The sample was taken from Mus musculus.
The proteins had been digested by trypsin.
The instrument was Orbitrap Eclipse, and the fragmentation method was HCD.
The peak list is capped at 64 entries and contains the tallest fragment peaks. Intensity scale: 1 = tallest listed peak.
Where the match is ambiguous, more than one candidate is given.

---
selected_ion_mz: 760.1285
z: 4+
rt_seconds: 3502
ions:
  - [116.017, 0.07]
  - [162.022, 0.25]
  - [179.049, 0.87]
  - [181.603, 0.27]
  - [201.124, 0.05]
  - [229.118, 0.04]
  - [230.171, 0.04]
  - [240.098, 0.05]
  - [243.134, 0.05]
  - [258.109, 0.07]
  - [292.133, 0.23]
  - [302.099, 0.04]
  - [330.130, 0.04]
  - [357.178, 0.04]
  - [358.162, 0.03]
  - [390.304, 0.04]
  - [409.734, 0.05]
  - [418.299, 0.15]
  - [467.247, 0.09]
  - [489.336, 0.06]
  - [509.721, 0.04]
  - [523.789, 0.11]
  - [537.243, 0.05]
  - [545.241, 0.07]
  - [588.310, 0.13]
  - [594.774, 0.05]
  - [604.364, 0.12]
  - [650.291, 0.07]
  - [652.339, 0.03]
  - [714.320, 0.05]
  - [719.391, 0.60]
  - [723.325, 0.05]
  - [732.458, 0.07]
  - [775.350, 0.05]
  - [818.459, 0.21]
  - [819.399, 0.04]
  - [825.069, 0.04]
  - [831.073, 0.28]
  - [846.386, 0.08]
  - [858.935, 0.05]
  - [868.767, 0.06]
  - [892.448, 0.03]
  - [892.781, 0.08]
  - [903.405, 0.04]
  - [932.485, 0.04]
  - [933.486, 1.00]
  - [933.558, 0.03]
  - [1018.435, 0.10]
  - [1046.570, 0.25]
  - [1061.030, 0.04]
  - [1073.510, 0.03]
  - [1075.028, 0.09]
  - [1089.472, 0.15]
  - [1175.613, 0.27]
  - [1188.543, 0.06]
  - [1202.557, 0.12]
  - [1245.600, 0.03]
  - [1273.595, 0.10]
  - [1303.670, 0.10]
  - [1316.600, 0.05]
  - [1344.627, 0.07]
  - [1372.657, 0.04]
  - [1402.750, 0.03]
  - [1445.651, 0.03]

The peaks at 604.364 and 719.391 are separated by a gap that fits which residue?
Gap 115.027: aspartate (D), residue mass 115.027.

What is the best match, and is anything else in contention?
(tmtpro)-LADDVDLEQVANETHGHVGADLAALC(cam)
Est. probability: 99%

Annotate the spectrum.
{"y1": 179.05, "internal DL-CO": 201.12, "internal DL": 229.12, "internal EQ-H2O": 240.10, "internal LE": 243.13, "internal EQ": 258.11, "y2": 292.13, "internal ADD": 302.10, "internal DDV": 330.13, "internal EQV": 357.18, "internal DLE": 358.16, "a1": 390.30, "b1": 418.30, "b2": 489.34, "b3": 604.36, "b4": 719.39, "b5": 818.46, "b21+++": 831.07, "b22+++": 868.77, "b23+++": 892.45, "b23+++ M+1": 892.78, "b6": 933.49, "b7": 1046.57, "b17++": 1075.03, "b8": 1175.61, "b9": 1303.67, "b10": 1402.75}

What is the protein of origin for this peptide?
Transitional endoplasmic reticulum ATPase (Vcp, Q01853), residues 390 to 415.

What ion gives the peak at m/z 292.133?
m/z 292.133, ion y2, the last 2 residues (LC), charge 1+.

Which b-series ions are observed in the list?
b1, b2, b3, b4, b5, b6, b7, b8, b9, b10, b17, b21, b22 and b23.